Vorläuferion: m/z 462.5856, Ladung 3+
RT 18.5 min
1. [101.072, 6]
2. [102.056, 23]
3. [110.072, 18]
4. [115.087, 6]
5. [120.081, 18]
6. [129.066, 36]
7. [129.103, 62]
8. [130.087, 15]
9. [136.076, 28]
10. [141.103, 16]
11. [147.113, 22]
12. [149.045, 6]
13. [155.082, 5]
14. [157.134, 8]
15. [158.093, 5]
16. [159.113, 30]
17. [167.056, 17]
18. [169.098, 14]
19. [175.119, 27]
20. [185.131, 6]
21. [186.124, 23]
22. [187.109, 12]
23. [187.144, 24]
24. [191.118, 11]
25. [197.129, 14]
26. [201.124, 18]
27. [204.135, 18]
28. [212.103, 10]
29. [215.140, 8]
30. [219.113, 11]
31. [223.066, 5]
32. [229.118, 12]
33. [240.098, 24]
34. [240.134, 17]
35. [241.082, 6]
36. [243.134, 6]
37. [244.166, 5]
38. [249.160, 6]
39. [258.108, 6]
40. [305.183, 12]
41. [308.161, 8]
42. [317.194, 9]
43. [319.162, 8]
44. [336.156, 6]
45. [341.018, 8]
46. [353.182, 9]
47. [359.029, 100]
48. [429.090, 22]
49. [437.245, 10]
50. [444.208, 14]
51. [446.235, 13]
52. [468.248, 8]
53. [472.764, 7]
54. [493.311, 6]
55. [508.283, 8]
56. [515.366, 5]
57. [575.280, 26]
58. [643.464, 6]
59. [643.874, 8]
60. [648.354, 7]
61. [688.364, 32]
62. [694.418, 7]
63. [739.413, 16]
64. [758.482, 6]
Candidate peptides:
1. EQLAAK(+57.02)LEEAAR (high)
Modifications: carbamidomethylation on K6
Theoretical neutral mass: 1384.7310 Da
Precursor mass error: +2.8 ppm
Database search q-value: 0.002
Protein: OmpA-like domain-containing protein (NITMOv2_2507, A0A0K2GD97)
Protein positions: 299-310
Protein's organism: Nitrospira moscoviensis
Stretches of unproven order: E1-Q2
Peak annotations: 101.072 immonium Q, 102.056 a1, 158.093 y1-NH3, 175.119 y1, 240.098 b2-H2O, 241.082 b2-NH3, 258.108 b2, 317.194 y3, 353.182 b3-H2O, 437.245 y7++, 446.235 y4, 472.764 y8++, 508.283 y9++, 575.280 y5, 688.364 y6

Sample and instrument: Organism of origin: Nitrospira moscoviensis. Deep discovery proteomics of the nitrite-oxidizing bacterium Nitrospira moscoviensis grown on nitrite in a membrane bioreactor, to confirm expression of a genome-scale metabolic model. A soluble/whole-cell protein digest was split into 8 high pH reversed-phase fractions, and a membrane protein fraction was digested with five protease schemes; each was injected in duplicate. Sample details: strain: M-1; genome: NZ_CP011801.1; material: cells; medium: NOB mineral salts medium with nitrite; setting: membrane bioreactor, steady state; extract: membrane protein fraction (DDM solubilised). The sample was digested using trypsin. For these measurements the instrument was Q Exactive.